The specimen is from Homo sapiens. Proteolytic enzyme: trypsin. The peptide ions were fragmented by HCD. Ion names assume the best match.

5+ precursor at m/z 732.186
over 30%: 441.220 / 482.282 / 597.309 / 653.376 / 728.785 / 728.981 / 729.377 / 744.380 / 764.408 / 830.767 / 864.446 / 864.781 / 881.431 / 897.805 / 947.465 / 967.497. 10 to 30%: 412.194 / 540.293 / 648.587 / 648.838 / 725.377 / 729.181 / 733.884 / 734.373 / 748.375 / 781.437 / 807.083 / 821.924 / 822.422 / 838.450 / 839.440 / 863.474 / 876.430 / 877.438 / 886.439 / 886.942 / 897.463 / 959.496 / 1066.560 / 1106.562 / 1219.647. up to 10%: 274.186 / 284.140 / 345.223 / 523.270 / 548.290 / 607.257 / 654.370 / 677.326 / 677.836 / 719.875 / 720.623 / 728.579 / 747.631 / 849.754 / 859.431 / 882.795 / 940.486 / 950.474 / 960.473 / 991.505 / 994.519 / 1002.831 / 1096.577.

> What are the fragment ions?
y2 = 274.186, y3 = 345.223, y4 = 482.282, y5 = 597.309, y6 = 744.380, y7 = 881.431, y7^2 = 441.220, y8 = 994.519, y9^2 = 548.290, y11^2 = 677.326, y12^2 = 733.884, y19^3 = 764.408, y20^3 = 807.083, y21^3 = 830.767, y22^3 = 864.446, y23^3 = 897.463, y24^3 = 940.486, y25^3 = 959.496, b4 = 540.293, b5 = 653.376, b6 = 781.437, b7 = 838.450, b8 = 967.497, b9 = 1066.560, b4-NH3 = 523.270, b8-NH3 = 950.474, p-H2O^5 = 728.579, p-NH3^5 = 728.785, internal-PW = 284.140, internal-PWQ = 412.194, p-NH3^5 M+1 = 728.981, p-NH3^5 M+2 = 729.181, p-NH3^5 M+3 = 729.377, y22^3 M+1 = 864.781

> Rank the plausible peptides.
KPWQLQGEVTAQKRPENSLLEETLHFDHAVR 99%

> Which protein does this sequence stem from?
U3 small nucleolar ribonucleoprotein protein MPP10 (MPHOSPH10, O00566), residues 382 to 412.

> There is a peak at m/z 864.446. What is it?
m/z 864.446 represents y22^3, namely the last 22 residues (TAQKRPENSLLEETLHFDHAVR), charge 3+.

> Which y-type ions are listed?
y2, y3, y4, y5, y6, y7, y8, y9, y11, y12, y19, y20, y21, y22, y23, y24 and y25.